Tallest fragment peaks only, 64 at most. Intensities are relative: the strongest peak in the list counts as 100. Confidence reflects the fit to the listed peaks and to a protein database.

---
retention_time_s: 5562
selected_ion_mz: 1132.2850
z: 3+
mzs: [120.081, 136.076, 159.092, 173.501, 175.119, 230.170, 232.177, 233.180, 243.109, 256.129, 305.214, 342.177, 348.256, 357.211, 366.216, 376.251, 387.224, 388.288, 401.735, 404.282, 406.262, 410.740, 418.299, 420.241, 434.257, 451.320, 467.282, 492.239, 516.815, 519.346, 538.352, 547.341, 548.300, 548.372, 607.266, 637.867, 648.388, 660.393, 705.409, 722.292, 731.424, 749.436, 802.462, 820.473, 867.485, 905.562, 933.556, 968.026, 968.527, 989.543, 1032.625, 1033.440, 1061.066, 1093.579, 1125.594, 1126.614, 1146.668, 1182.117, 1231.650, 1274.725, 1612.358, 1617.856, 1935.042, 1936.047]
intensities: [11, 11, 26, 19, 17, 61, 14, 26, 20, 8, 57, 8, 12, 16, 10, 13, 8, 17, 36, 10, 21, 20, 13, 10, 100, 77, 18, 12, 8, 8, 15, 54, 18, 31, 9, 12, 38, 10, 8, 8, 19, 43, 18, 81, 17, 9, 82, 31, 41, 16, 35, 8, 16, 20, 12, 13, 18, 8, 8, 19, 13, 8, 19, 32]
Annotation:
451.320  y(1)
538.352  y(2)
867.485  y(6)
1093.579  y(8)
1935.042  y(16)
968.026  y(16)^2
1061.066  y(17)^2
1182.117  y(19)^2
1231.650  y(20)^2
434.257  b(1)
547.341  b(2)
648.388  b(3)
749.436  b(4)
820.473  b(5)
933.556  b(6)
1032.625  b(7)
1146.668  b(8)
1274.725  b(9)
731.424  b(4)-H2O
802.462  b(5)-H2O
406.262  a(1)
519.346  a(2)
905.562  a(6)
1126.614  p-NH3^3
243.109  int(NQ)
342.177  int(VNQ)
387.224  int(LTTA)
159.092  immonium W
305.214  intact tag
968.527  y(16)^2 13C
1936.047  y(16) 13C
Ranked matches:
1. (+304.21)-ELTTALVNQWPSLSTLSRPEGASNSK(+304.21), 99%
Molecular formula: C136[13C]14H246N36[15N]4O48 | Calculated mass: 3393.8389 Da | Precursor error: -1.7 ppm | Bonds covered: 14 of 25 | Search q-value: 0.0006 | Observed mass: 3393.833 Da

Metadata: The sample analysed here came from Rattus norvegicus. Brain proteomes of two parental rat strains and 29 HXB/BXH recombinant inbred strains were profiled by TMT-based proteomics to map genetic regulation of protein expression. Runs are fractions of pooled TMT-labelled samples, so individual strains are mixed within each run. Recorded for this sample: material: whole brain. Enzyme: trypsin. Acquired on Orbitrap Fusion with HCD.